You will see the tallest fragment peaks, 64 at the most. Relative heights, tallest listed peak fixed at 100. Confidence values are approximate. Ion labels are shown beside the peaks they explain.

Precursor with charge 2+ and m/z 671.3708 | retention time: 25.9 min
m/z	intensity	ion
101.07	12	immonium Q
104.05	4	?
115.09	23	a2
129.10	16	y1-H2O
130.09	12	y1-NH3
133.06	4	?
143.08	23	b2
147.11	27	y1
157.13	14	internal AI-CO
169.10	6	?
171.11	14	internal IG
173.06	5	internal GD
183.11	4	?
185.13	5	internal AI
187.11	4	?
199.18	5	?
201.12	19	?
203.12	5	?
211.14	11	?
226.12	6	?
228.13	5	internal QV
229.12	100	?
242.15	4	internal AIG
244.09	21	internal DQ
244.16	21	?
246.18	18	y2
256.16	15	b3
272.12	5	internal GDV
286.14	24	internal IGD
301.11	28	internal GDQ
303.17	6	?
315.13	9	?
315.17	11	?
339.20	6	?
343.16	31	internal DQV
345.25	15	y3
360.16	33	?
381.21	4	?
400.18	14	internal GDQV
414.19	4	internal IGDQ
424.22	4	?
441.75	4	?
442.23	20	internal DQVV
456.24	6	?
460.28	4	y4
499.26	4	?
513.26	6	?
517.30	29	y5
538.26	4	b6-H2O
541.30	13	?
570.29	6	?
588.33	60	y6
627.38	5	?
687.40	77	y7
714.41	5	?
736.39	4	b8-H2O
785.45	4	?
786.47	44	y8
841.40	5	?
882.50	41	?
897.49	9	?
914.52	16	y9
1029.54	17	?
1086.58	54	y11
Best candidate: AAIGDQVVAGDVVK
Confidence: 99%
Other contenders: none close
Modifications: none; Formula: C58H100N16O20; Intensity explained: 62%; Cleavages seen: 11 of 13; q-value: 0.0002; Residues whose order the peaks leave open: G4-D5

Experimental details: Source organism: Salmonella enterica subsp. enterica serovar Cerro. Experimental condition: strain: Cerro 87; material: cell lysate pull-down; medium: LB; treatment: PT-modified DNA probe B12 pull-down. The protease here was trypsin. These spectra were measured on Q Exactive.